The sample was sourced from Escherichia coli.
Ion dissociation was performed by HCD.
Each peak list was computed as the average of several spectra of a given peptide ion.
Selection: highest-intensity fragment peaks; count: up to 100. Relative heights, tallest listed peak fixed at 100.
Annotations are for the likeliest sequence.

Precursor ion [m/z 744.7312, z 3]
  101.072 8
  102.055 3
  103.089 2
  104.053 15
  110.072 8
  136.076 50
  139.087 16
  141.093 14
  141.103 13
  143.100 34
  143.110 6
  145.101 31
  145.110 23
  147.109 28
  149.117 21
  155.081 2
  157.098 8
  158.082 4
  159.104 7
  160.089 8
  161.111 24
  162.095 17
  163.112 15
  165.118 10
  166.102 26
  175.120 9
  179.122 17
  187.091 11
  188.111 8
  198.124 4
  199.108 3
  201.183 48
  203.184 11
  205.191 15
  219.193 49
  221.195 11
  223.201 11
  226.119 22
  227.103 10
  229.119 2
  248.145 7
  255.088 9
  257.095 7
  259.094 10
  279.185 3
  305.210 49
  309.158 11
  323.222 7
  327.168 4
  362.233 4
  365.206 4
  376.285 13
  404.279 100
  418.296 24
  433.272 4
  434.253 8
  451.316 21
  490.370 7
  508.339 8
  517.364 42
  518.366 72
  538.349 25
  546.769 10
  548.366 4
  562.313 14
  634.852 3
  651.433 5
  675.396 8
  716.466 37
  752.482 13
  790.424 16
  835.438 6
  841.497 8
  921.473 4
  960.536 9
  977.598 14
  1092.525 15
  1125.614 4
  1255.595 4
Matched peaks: y_1 +K(itraq8) (451.316), y_2 +S (538.349), y_3 +I (651.433), y_4 +T (752.482), y_6 +PQ (977.598), b_1 +(itraq8)-G (362.233), b_2 +A (433.272), b_3 +E (562.313), b_4 +L (675.396), b_5 +D (790.424), b_6 +M (921.473), b_8 +NG (1092.525), b_9 +Y (1255.595), Q immonium (101.072), E immonium (102.055), M immonium (104.053), Y immonium (136.076), cleaved tag (305.210)
Leading candidate: (itraq8)-GAELDMNGYPQTISK(itraq8) (confidence 0.99)
Modified residues: an iTRAQ 8-plex tag on the N-terminus and an iTRAQ 8-plex tag on K15
Molecular formula: C83[13C]14H158N24[15N]2O31S
Calculated mass: 2231.1717 Da
Bonds covered: 12 of 14